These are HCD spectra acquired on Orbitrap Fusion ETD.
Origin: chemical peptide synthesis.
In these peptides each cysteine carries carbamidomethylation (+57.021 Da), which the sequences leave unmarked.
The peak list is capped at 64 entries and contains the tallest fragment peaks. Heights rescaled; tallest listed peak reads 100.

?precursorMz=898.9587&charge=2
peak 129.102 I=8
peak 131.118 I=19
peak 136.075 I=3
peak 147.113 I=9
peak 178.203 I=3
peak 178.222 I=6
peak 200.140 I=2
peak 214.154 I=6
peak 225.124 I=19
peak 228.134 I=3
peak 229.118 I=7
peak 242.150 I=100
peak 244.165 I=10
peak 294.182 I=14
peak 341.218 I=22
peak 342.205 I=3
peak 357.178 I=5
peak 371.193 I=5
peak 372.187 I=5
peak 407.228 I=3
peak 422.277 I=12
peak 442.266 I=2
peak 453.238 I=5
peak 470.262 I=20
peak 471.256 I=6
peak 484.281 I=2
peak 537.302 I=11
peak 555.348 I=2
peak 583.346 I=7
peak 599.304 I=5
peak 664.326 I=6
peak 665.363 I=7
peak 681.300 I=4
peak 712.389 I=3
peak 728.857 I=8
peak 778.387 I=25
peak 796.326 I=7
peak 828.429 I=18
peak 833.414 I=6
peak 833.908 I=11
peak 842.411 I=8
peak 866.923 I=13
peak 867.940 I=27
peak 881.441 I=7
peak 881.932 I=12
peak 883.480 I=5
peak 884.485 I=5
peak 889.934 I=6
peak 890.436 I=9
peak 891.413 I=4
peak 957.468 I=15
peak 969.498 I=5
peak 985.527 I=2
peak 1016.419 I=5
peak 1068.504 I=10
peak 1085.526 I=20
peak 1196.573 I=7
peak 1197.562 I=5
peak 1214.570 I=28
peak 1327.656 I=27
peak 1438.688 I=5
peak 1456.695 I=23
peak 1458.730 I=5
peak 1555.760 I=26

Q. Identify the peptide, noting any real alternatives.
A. LQVELEQEYQDKFK (confidence 99%)

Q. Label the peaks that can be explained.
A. {"242.150": "b2", "1214.570": "y9", "1327.656": "y10", "1555.760": "y12", "778.387": "y12^2", "1456.695": "y11", "341.218": "b3", "1085.526": "y8", "470.262": "b4", "225.124": "b2-NH3", "828.429": "y6", "957.468": "y7", "294.182": "y2", "422.277": "y3", "833.908": "y13-NH3^2", "537.302": "y4", "1068.504": "y8-NH3", "890.436": "precursor-NH3^2", "147.113": "y1", "842.411": "y13^2", "728.857": "y11^2", "129.102": "y1-H2O", "665.363": "y5", "583.346": "b5", "229.118": "VE internal", "833.414": "y13-H2O^2", "664.326": "y10^2", "214.154": "a2", "357.178": "QVE internal", "453.238": "b4-NH3", "969.498": "b8", "372.187": "QDK internal", "371.193": "LEQ internal", "1438.688": "y11-H2O", "342.205": "VEL internal", "712.389": "b6", "136.075": "immonium Y", "228.134": "QV internal", "555.348": "a5", "200.140": "QV-CO internal", "442.266": "a4"}